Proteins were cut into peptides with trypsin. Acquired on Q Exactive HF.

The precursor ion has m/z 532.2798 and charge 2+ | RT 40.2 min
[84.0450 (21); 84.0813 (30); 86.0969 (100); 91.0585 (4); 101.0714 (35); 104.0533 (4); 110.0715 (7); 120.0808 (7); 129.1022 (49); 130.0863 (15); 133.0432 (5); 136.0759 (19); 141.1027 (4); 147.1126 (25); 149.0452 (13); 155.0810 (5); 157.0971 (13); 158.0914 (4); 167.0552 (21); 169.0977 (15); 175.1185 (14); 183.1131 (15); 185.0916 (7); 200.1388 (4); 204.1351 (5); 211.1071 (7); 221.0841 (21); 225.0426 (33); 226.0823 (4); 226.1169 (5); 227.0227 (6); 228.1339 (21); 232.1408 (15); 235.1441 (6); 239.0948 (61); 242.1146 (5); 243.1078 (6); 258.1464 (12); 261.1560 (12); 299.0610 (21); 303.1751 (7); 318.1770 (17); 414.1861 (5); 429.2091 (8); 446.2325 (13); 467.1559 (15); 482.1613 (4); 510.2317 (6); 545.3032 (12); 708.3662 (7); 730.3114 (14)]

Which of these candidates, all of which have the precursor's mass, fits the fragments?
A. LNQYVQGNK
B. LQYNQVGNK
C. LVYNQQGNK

Candidate A, LNQYVQGNK. Number of matched b and y ions: 7 for A, 4 for B and 4 for C.

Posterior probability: 99%
Interpreted peaks:
147.1126 → y1
261.1560 → y2
318.1770 → y3
446.2325 → y4
545.3032 → y5
708.3662 → y6
228.1339 → b2
129.1022 → y1-H2O
130.0863 → y1-NH3
429.2091 → y4-NH3
211.1071 → b2-NH3
200.1388 → a2
84.0450 → imm(Q-NH3)
84.0813 → imm(K-NH3)
86.0969 → imm(L/I)
101.0714 → imm(Q)
136.0759 → imm(Y)